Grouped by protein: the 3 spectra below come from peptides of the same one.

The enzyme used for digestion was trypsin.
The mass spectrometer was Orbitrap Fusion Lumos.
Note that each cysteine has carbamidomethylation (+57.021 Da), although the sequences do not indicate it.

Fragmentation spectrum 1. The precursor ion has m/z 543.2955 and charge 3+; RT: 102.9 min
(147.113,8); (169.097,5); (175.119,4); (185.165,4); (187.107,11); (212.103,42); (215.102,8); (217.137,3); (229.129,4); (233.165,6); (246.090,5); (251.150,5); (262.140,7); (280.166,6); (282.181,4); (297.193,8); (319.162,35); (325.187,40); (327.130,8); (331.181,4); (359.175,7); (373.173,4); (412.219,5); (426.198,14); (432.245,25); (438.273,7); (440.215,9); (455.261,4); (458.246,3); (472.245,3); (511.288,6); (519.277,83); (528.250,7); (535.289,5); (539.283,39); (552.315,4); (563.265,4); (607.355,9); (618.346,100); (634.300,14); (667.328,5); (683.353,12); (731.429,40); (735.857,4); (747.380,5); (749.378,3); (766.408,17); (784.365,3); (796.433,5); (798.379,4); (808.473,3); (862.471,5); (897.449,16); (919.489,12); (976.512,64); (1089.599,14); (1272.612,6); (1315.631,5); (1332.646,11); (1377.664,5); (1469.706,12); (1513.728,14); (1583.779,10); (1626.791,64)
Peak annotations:
147.11	y1
262.14	y2
319.16	y3
432.25	y4
519.28	y5
618.35	y6
731.43	y7
862.47	y8
919.49	y9
976.51	y10
1089.60	y11
215.10	b2
426.20	b4
539.28	b5
766.41	b8
897.45	b9
749.38	b8-NH3
187.11	a2
511.29	a5
212.10	internal PN
246.09	internal GGM
325.19	internal PNI
327.13	internal DPN
359.18	internal IGGM
373.17	internal SIGD
438.27	internal PNII
440.22	internal DPNI
552.32	internal PNIIGG
Candidates:
1) VDPNIIGGMIVSIGDK (0.99)

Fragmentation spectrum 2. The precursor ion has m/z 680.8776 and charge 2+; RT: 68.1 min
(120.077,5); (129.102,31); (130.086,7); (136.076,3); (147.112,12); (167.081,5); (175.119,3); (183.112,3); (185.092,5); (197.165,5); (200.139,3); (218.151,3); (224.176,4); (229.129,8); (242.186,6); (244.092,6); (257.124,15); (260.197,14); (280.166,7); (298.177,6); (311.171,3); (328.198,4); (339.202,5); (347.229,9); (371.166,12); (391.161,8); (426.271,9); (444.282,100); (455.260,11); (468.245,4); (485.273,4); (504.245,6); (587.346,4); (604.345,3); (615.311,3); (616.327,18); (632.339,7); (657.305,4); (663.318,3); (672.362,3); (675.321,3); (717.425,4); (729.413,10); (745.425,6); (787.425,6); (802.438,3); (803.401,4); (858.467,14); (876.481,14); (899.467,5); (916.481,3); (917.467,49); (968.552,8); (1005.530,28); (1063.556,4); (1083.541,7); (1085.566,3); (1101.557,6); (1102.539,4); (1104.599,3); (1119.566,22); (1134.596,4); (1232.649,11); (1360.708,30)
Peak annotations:
147.11	y1
260.20	y2
347.23	y3
444.28	y4
616.33	y6
729.41	y7
876.48	y8
1005.53	y9
1119.57	y10
1232.65	y11
242.19	b2
485.27	b4
632.34	b5
745.43	b6
802.44	b7
917.47	b8
1101.56	b10
129.10	y1-H2O
130.09	y1-NH3
426.27	y4-H2O
858.47	y8-H2O
1102.54	y10-NH3
224.18	b2-H2O
339.20	b3-NH3
468.25	b4-NH3
615.31	b5-NH3
899.47	b8-H2O
1083.54	b10-H2O
604.35	a5
717.43	a6
672.36	prec-NH3++
167.08	internal PS-H2O
185.09	internal PS
244.09	internal NE
280.17	internal PSL-H2O
298.18	internal PSL
391.16	internal NEF
504.25	internal LNEF
Candidates:
1) KLNEFIGDPSLK (0.99)

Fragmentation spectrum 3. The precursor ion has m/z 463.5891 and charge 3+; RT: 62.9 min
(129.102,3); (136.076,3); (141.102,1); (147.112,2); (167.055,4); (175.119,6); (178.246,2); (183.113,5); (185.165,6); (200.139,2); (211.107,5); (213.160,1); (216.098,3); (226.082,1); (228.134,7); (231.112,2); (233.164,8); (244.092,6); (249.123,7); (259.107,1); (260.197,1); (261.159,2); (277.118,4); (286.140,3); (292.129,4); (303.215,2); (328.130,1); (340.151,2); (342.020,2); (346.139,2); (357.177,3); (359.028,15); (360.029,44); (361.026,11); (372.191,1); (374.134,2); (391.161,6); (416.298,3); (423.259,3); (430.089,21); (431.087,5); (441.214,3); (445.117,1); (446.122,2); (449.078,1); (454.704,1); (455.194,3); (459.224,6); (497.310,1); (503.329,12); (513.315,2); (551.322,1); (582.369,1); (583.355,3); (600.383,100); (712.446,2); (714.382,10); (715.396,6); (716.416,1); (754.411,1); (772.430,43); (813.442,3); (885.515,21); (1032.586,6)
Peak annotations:
175.12	y1
303.22	y2
416.30	y3
503.33	y4
600.38	y5
772.43	y7
885.52	y8
1032.59	y9
228.13	b2
357.18	b3
582.37	y5-H2O
583.36	y5-NH3
211.11	b2-NH3
340.15	b3-NH3
200.14	a2
216.10	internal NE-CO
226.08	internal NE-H2O
233.16	internal FI-CO
244.09	internal NE
249.12	internal EF-CO
259.11	internal EF-H2O
261.16	internal FI
277.12	internal EF
286.14	internal IGD
391.16	internal NEF
Candidates:
1) LNEFIGDPSLKR (0.99)

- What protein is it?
  Oligomycin sensitivity conferral protein (g.11618, A0A1B6EK86, Cuerna arida).

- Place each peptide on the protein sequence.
  KLNEFIGDPSLK (69-80), LNEFIGDPSLKR (70-81), VDPNIIGGMIVSIGDK (173-188).

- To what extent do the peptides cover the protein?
  29/209 residues (14%).